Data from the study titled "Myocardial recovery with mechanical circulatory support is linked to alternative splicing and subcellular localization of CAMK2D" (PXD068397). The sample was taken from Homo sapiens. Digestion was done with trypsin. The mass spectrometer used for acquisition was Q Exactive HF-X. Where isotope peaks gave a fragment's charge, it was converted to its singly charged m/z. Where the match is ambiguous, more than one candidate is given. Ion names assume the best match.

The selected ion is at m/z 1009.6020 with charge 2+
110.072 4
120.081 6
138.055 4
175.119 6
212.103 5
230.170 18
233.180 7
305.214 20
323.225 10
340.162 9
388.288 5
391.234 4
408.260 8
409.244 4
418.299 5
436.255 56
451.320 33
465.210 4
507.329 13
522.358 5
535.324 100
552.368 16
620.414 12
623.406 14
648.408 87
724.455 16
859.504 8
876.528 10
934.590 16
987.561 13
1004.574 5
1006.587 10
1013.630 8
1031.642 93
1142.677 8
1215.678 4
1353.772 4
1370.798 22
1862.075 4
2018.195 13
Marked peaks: 451.32 -> y1; 552.37 -> y2; 623.41 -> y3; 724.46 -> y4; 934.59 -> y6; 1031.64 -> y7; 1370.80 -> y10; 436.26 -> b1; 535.32 -> b2; 648.41 -> b3; 859.50 -> b5; 987.56 -> b6; 1013.63 -> y7-H2O; 1142.68 -> y8-NH3; 1353.77 -> y10-NH3; 408.26 -> a1; 507.33 -> a2; 620.41 -> a3; 2018.20 -> precursor; 212.10 -> internal-PN; 340.16 -> internal-PNQ; 409.24 -> internal-PPLT; 305.21 -> cleaved tag
Shortlist:
1. (tmtpro)-MVIPNQPPLTATK(tmtpro) (99%)
Modifications: a TMTpro tag on the N-terminus and a TMTpro tag on K13; Molecular formula: C79[13C]14H158N18[15N]4O24S; Theoretical neutral mass: 2017.1891 Da; Bonds covered: 10 of 12